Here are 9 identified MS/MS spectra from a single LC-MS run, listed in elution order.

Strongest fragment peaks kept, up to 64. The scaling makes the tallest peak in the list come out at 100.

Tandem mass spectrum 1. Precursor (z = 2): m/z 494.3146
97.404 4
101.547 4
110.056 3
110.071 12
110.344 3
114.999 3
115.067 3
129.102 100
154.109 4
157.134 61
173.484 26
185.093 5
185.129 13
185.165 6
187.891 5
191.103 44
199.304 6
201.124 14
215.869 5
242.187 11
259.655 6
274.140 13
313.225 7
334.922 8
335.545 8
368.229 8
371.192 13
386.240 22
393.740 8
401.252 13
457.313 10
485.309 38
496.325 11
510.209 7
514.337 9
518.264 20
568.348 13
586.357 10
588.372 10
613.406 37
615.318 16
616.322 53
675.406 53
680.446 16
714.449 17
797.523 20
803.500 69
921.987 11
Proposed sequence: ALKSGKLVTA - 0.90
Calculated mass: 986.6124 Da; Precursor error: +2.2 ppm; Bonds covered: 4 of 9; Neutral mass: 986.615 Da; Residues the ladder does not order: A1-L2, G5-V8, T9-A10
Annotation: 191.103 y2 | 588.372 y6 | 675.406 y7 | 803.500 y8 | 185.129 b2 | 313.225 b3 | 797.523 b8 | 393.740 y8-NH3(2+) | 568.348 b6-NH3 | 680.446 b7-H2O | 157.134 a2 | 485.309 precursor-H2O(2+) | 201.124 VT internal | 242.187 LK internal | 386.240 LKSG internal | 401.252 KSGK internal

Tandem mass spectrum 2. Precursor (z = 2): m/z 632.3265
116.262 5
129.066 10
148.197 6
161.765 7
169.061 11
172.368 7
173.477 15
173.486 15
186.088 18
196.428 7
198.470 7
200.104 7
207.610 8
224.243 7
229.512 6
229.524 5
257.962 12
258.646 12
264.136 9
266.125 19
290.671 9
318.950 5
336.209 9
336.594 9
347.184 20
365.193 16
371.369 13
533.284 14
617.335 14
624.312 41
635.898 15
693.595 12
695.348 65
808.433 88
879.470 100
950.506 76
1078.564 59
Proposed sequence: GQQAALASQYRA - 0.99
Calculated mass: 1262.6367 Da; Precursor error: +1.3 ppm; Bonds covered: 6 of 11; Neutral mass: 1262.638 Da; Residues the ladder does not order: G1-Q2, S8-A12
Annotation: 624.312 y5 | 695.348 y6 | 808.433 y7 | 879.470 y8 | 950.506 y9 | 1078.564 y10 | 186.088 b2 | 169.061 b2-NH3 | 200.104 QA internal

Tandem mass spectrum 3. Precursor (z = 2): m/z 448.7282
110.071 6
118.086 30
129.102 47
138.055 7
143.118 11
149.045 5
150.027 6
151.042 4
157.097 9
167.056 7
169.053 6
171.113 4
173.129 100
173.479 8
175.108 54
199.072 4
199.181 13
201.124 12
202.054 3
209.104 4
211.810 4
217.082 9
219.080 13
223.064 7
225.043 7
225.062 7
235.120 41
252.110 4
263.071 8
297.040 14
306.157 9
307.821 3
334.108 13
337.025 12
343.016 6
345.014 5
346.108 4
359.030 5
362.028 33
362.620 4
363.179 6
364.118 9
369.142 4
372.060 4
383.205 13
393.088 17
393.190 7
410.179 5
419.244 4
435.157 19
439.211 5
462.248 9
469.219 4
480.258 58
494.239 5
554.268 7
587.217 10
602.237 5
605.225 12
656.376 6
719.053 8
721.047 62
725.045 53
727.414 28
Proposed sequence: SLTDPHAGV - 0.95
Calculated mass: 895.4399 Da; Precursor error: +2.1 ppm; Bonds covered: 5 of 8; Neutral mass: 895.442 Da; Residues the ladder does not order: S1-L2, T3-D4, H6-A7
Annotation: 118.086 y1 | 175.108 y2 | 383.205 y4 | 480.258 y5 | 201.124 b2 | 157.097 y2-H2O | 173.129 a2 | 306.157 PHA internal | 363.179 PHAG internal | 110.071 imm H

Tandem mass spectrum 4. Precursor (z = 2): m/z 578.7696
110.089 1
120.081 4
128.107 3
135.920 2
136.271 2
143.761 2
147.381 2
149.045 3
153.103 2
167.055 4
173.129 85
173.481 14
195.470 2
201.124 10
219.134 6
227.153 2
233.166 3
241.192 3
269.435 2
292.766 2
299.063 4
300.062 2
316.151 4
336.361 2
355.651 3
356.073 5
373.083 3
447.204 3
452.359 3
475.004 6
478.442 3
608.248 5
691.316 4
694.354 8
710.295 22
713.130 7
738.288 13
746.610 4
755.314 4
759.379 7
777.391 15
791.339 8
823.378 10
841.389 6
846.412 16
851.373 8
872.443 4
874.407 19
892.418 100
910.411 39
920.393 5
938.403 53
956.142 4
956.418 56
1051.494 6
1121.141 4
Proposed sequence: SIDM(ox)DRGFLS - 0.99
Calculated mass: 1155.5230 Da; Precursor error: +1.4 ppm; Bonds covered: 6 of 9; Neutral mass: 1155.525 Da; Residues the ladder does not order: S1-I2, D5-G7
Annotation: 219.134 y2 | 694.354 y6 | 841.389 y7 | 956.418 y8 | 201.124 b2 | 316.151 b3 | 791.339 b7 | 938.403 b8 | 1051.494 b9 | 777.391 y7-CH4SO | 823.378 y7-H2O | 892.418 y8-CH4SO | 874.407 b8-CH4SO | 920.393 b8-H2O | 173.129 a2 | 910.411 a8 | 120.081 imm F

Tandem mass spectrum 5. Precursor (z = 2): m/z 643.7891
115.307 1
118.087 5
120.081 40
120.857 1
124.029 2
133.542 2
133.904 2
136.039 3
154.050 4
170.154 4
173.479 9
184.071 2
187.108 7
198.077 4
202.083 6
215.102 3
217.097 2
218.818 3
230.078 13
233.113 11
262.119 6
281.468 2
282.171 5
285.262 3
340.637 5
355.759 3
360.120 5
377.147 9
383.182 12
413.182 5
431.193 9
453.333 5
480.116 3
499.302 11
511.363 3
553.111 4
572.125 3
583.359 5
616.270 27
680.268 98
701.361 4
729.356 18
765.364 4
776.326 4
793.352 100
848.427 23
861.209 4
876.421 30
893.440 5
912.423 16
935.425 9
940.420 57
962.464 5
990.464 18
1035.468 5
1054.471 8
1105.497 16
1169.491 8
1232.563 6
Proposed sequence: SM(ox)SRSDIFNDV - 0.99
Calculated mass: 1285.5609 Da; Precursor error: +2.2 ppm; Bonds covered: 5 of 10; Neutral mass: 1285.564 Da; Residues the ladder does not order: S1-D6
Annotation: 118.087 y1 | 233.113 y2 | 680.268 b6 | 340.637 b6(2+) | 793.352 b7 | 940.420 b8 | 1054.471 b9 | 1169.491 b10 | 215.102 y2-H2O | 1035.468 y9-NH3 | 616.270 b6-CH4SO | 729.356 b7-CH4SO | 776.326 b7-NH3 | 876.421 b8-CH4SO | 990.464 b9-CH4SO | 1105.497 b10-CH4SO | 912.423 a8 | 202.083 ND-CO internal | 230.078 ND internal | 262.119 FN internal | 377.147 FND internal | 120.081 imm F

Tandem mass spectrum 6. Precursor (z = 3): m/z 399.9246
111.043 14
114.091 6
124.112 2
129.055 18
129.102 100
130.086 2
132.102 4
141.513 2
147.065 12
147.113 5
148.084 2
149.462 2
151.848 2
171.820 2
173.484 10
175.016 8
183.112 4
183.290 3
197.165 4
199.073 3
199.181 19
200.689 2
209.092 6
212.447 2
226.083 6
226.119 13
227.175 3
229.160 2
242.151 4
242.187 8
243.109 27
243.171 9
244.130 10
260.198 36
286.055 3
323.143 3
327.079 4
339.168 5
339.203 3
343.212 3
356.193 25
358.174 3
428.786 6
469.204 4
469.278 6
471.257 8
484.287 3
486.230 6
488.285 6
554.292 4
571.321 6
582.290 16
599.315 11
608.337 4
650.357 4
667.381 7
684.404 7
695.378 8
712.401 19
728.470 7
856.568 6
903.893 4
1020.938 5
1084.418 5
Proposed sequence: ILDKNQIIKL - 0.99
Calculated mass: 1196.7493 Da; Precursor error: +2.3 ppm; Bonds covered: 6 of 9; Neutral mass: 1196.752 Da; Residues the ladder does not order: N5-Q6
Annotation: 132.102 y1 | 260.198 y2 | 728.470 y6 | 856.568 y7 | 428.786 y7(2+) | 227.175 b2 | 712.401 b6 | 114.091 y1-H2O | 242.187 y2-H2O | 243.171 y2-NH3 | 695.378 b6-NH3 | 199.181 a2 | 684.404 a6 | 356.193 NQI internal | 358.174 DKN internal | 469.278 NQII internal | 471.257 LDKN internal | 484.287 KNQI internal | 486.230 DKNQ internal

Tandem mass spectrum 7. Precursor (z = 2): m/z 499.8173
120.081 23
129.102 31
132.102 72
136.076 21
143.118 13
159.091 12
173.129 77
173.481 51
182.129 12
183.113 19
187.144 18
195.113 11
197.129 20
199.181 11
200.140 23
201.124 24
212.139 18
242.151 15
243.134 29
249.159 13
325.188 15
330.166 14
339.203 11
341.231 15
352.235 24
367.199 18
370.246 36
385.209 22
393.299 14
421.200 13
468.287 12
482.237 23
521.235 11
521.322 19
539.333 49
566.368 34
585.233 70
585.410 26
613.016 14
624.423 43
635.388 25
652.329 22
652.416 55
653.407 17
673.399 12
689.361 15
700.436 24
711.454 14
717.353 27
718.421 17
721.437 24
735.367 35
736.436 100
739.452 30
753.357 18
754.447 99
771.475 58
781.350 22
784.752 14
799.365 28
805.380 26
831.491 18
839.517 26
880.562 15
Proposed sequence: KLQPVSTIL - 0.99
Calculated mass: 997.6172 Da; Precursor error: +2.9 ppm; Bonds covered: 4 of 8; Neutral mass: 997.620 Da; Residues the ladder does not order: K1-Q3, P4-V5, S6-T7
Annotation: 132.102 y1 | 370.246 b3 | 566.368 b5 | 754.447 b7 | 352.235 b3-H2O | 635.388 b6-H2O | 736.436 b7-H2O | 325.188 QPV internal | 339.203 LQP internal | 385.209 PVST internal
Probably co-isolated: RLAPTLSQL, charge 2, m/z 499.80; its peaks: 341.231 b3 | 539.333 b5 | 652.416 b6 | 739.452 b7

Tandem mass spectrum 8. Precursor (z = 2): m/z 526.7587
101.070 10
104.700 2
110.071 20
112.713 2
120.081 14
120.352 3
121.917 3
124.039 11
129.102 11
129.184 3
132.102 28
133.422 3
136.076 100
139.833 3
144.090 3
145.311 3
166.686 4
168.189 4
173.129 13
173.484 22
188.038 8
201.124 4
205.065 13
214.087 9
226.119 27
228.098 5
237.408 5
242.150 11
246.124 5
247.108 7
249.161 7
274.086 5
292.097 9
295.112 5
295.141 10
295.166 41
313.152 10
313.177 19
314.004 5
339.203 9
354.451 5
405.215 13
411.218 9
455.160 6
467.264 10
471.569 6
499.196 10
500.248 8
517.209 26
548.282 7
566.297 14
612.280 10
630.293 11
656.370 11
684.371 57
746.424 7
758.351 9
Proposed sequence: GM(ox)SPQLQYI - 0.99
Calculated mass: 1051.5008 Da; Precursor error: +1.9 ppm; Bonds covered: 6 of 8; Neutral mass: 1051.503 Da; Residues the ladder does not order: G1-M2, P4-Q5
Annotation: 132.102 y1 | 295.166 y2 | 205.065 b2 | 292.097 b3 | 517.209 b5 | 630.293 b6 | 758.351 b7 | 405.215 y3-H2O | 228.098 b3-CH4SO | 274.086 b3-H2O | 499.196 b5-H2O | 566.297 b6-CH4SO | 612.280 b6-H2O | 295.141 SPQ-H2O internal | 313.152 SPQ internal | 339.203 PQL internal | 467.264 PQLQ internal | 101.070 imm Q | 136.076 imm Y

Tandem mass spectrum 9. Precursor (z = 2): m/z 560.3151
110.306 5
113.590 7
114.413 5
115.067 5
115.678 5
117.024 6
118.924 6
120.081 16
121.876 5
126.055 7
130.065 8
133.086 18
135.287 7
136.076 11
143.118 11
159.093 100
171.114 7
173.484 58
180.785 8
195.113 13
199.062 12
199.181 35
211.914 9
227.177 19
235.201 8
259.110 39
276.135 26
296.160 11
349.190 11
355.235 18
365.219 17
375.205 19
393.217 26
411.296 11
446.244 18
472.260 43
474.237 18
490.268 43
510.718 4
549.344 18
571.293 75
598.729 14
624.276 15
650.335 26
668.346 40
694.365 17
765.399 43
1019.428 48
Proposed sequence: LLQPPPPTWA - 0.99
Calculated mass: 1118.6124 Da; Precursor error: +2.9 ppm; Bonds covered: 6 of 9; Neutral mass: 1118.616 Da; Residues the ladder does not order: P7-T8, W9-A10
Annotation: 276.135 y2 | 474.237 y4 | 571.293 y5 | 668.346 y6 | 765.399 y7 | 227.177 b2 | 355.235 b3 | 549.344 b5 | 650.335 y6-H2O | 199.181 a2 | 195.113 PP internal | 296.160 PPT internal | 393.217 PPPT internal | 490.268 PPPPT internal | 159.093 imm W

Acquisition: The specimen is from Homo sapiens. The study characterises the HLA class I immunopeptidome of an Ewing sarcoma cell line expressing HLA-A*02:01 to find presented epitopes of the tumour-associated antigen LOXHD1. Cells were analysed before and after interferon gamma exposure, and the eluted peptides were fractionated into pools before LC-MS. Sample conditions: run type: fraction series; strain: SK-N-MC expressing HLA-A*02:01; material: cells; health: Ewing sarcoma; treatment: untreated; extract: HLA class I peptides (bb7.2 immunoprecipitation); fraction: 1. Undigested sample; no protease applied. Mass spectrometer: Orbitrap Fusion.